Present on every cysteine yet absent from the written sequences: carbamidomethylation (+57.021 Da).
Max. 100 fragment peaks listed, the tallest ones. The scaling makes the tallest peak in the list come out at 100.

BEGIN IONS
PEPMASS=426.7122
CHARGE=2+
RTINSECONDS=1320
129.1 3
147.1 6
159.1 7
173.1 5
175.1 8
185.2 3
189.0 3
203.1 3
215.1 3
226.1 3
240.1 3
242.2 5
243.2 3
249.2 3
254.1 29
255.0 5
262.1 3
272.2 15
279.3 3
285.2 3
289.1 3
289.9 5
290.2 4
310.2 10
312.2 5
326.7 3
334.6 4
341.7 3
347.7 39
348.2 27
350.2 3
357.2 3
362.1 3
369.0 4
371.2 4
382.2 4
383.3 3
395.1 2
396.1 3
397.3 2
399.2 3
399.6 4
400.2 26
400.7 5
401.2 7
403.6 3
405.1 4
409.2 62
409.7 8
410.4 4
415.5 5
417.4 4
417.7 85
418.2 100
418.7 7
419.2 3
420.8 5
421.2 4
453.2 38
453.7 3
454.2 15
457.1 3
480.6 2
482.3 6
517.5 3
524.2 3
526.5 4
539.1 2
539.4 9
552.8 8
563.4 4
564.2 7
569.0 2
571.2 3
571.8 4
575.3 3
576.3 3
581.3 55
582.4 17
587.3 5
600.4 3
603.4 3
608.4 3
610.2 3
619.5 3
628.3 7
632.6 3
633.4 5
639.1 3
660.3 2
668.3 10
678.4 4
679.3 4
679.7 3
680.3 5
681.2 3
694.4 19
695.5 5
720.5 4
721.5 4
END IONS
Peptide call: GTIQYDR
Conf.: 98%
Lower-ranked matches: none in contention
Chemical formula: C36H57N11O13
Calculated mass: 851.4137 Da
Mass error: -4.6 ppm
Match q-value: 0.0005
From protein: YHYH domain-containing protein (AB1Y20_014161, A0AB34ICX0)
Protein's organism: Prymnesium parvum
Neutral mass: 851.410 Da
Peak annotations: 159.1 [b2], 175.1 [y1], 254.1 [b3-H2O], 272.2 [b3], 290.2 [y2], 347.7 [y5²⁺], 382.2 [b4-H2O], 400.2 [b4], 418.2 [prec-H2O²⁺], 453.2 [y3], 581.3 [y4], 582.4 [y4 13C], 660.3 [b6-H2O], 678.4 [b6], 694.4 [y5], 695.5 [y5 13C]

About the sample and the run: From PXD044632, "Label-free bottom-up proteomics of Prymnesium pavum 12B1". Sample origin: Prymnesium parvum. Enzymatic digestion was performed using trypsin. Acquisition details: instrument Orbitrap Fusion, fragmentation CID. Fragment tolerance: 0.5 m/z.